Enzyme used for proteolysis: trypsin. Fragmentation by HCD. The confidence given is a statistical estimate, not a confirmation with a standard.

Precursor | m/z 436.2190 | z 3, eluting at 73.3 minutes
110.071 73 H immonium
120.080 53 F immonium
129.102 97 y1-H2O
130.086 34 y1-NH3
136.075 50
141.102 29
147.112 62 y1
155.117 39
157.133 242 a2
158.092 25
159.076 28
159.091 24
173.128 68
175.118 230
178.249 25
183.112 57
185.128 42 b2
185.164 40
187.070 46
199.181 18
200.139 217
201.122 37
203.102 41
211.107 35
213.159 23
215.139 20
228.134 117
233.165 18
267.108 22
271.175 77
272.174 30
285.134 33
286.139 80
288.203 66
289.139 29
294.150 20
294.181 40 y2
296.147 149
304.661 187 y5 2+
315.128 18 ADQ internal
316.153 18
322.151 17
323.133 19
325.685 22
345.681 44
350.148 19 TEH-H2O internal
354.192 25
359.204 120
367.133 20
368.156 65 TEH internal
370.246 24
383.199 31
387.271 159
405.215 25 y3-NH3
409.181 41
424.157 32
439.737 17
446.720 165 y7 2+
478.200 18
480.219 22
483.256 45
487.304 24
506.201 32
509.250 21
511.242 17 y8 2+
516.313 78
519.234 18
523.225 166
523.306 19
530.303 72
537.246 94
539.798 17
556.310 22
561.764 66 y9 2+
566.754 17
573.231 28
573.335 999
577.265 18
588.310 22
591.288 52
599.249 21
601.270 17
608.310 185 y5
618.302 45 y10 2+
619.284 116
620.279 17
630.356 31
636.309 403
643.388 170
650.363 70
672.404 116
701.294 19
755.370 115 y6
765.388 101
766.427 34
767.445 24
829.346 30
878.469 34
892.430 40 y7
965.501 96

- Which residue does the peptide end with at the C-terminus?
  Lysine, written K.

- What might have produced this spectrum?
  AITEHFADQFK (confidence 99%)
Apparently also in the isolation window: INISIDYKPSR, 3+, precursor 435.91. Ions: y1 175.118, b2 228.134, y3 359.204, y5 650.363, y6 765.388, y7 878.469, y8 965.501